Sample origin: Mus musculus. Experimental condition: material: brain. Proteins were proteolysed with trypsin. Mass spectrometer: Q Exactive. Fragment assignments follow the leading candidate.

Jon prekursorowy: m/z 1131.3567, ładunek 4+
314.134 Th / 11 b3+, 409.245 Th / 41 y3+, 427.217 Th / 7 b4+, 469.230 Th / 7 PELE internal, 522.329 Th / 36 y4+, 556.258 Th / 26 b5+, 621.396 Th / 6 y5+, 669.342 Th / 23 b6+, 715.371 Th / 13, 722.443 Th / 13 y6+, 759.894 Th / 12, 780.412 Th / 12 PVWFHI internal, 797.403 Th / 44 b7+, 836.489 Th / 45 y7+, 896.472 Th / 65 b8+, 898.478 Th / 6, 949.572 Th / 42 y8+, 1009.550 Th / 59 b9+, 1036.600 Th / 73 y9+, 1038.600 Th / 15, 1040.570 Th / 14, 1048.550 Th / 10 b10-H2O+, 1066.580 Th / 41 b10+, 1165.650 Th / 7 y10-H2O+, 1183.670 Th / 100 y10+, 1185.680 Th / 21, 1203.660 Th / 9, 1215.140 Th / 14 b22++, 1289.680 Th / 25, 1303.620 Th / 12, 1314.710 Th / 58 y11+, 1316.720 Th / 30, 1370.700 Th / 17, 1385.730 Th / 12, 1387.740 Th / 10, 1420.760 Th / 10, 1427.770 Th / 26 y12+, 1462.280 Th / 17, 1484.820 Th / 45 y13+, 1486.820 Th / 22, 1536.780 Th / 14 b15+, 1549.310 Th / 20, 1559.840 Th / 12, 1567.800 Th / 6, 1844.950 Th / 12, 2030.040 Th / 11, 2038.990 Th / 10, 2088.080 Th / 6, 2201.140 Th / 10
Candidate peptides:
1) SPELELQVLGPQSSAPVWFHILFYLSVGIMFSLNTVLYVK (0.99)
Chemical formula: C217H329N47O56S
Monoisotopic mass: 4521.4062 Da
From protein: High affinity immunoglobulin gamma Fc receptor I (Fcgr1, P26151)
Protein positions: 282-321
Protein's organism: Mus musculus
Neutral mass: 4521.398 Da